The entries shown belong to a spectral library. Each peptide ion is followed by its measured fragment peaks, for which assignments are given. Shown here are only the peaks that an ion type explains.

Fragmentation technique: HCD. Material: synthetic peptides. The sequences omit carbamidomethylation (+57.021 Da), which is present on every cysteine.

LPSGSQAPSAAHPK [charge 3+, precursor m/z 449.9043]
110.071 5 immonium H
129.102 5 y1-H2O
157.097 4 internal PS-CO
159.076 5 internal SA
183.149 6 a2
185.091 6 internal PS
211.143 5 b2
226.154 4 y2-H2O
244.165 39 y2
345.189 9 y7-H2O 2+
354.194 100 y7 2+
367.171 5 internal SAAH
389.712 5 y8 2+
412.210 13 y13 3+
412.543 16 y13 3+ isotope
442.229 4 b5
443.901 7 precursor-H2O 3+
452.261 6 y4
457.201 10 internal PSGSQ
464.223 12 internal PSAAH
523.297 18 y5
528.240 15 internal PSGSQA
552.277 9 b6-H2O
560.276 4 y12-H2O 2+
569.283 6 y12 2+
570.287 44 b6
608.805 8 y13-H2O 2+
610.329 38 y6
613.330 10 a7
617.811 26 y13 2+
623.313 7 b7-H2O
641.324 34 b7
689.371 10 y7-H2O
707.382 83 y7
778.420 6 y8
Reliability: secure, 99%